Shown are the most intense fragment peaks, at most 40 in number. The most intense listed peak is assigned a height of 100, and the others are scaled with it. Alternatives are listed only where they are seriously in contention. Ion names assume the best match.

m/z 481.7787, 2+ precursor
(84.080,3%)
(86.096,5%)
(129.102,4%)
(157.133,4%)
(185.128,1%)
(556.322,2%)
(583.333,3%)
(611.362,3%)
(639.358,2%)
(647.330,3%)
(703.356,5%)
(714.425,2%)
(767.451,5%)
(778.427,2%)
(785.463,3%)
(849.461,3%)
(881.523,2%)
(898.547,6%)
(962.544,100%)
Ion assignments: 778.43 is y7, 185.13 is b2 +AL, 556.32 is b6, 703.36 is b7 +M(+15.99), 714.43 is y7-64, 639.36 is b7-64, 767.45 is b8-64, 157.13 is a2, 962.54 is prec, 84.08 is immonium K-17, 86.10 is immonium L/I
Putative peptide: ALARSGM(+15.99)KI
Estimated confidence: highly likely, 90%
Molecular formula: C40H75N13O12S
Monoisotopic mass: 961.5379 Da
Intensity explained: 83%
Bonds covered: 3 of 8
Precursor neutral mass: 961.543 Da
Stretches of unproven order: A1-L2, A3-G6, K8-I9

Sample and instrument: The analysed material came from Homo sapiens. The sample: run type: fraction series; strain: SK-N-MC expressing HLA-A*02:01; material: cells; health: Ewing sarcoma; treatment: untreated; extract: HLA class I peptides (bb7.2 immunoprecipitation); fraction: 6. Enzyme: none (no digestion step). Spectra were acquired on Orbitrap Fusion.